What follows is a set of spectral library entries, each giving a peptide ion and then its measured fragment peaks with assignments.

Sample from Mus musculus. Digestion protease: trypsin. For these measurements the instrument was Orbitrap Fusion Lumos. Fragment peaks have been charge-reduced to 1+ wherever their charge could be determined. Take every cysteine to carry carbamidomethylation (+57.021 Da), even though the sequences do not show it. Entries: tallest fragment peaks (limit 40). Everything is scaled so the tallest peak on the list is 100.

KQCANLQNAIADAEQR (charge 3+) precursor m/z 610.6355
120.08:1.5 (b2-H2O²⁺)
129.10:5.1
136.08:2.7
175.12:2.2 (y1)
186.09:1.8 (AN internal)
221.08:1.5
239.09:1.6
242.15:4.5 (LQ internal)
299.06:4.5
303.18:4.7 (y2)
355.07:17.4
356.07:24.3
356.19:1.5 (NLQ internal)
401.71:2.1 (y7²⁺)
432.22:1.5 (y3)
503.26:14.8 (y4)
540.27:2.4
560.28:6.2
575.31:2.4
585.24:2.6 (b5-NH3)
602.27:11.3 (b5)
604.96:3.6 (precursor-NH3³⁺)
618.28:26.1 (y5)
659.34:1.8
689.32:100.0 (y6)
715.36:15.0 (b6)
802.40:47.6 (y7)
810.43:1.6
843.41:12.3 (b7)
873.44:11.0 (y8)
940.43:4.9 (b8-NH3)
948.31:4.3
957.45:22.0 (b8)
987.48:23.3 (y9)
1011.47:13.7 (b9-NH3)
1028.49:74.6 (b9)
1096.55:5.3
1175.54:3.8
1219.57:21.6
1830.52:22.2
ID confidence: very strong

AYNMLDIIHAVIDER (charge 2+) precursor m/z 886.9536
184.10:1.7
239.16:1.4
245.13:1.4 (ML internal)
304.16:23.7 (y2)
349.15:13.0 (b3)
404.19:1.7
419.13:2.8
419.19:1.5 (y3)
474.20:1.7 (NMLD internal)
631.34:1.7 (y5)
664.34:3.1
691.27:1.8 (b6-NH3)
702.38:2.4 (y6)
708.30:2.3 (b6)
712.88:2.7 (y12²⁺)
779.37:6.8
821.39:2.2 (b7)
839.44:28.0 (y7)
846.39:1.9
877.95:2.0 (precursor-H2O²⁺)
878.44:13.1 (precursor-NH3²⁺)
952.52:17.3 (y8)
964.51:2.1
966.49:2.2
1027.03:1.5
1054.55:1.7
1065.60:10.1 (y9)
1073.21:1.6
1111.22:8.1
1130.23:2.1
1138.56:3.4
1138.90:2.7
1142.56:2.0 (b10)
1180.63:22.3 (y10)
1293.71:7.2 (y11)
1330.22:2.0
1469.75:3.9 (b13)
1470.74:4.4
1538.80:6.7 (y13)
1772.90:100.0 (precursor)
ID confidence: very strong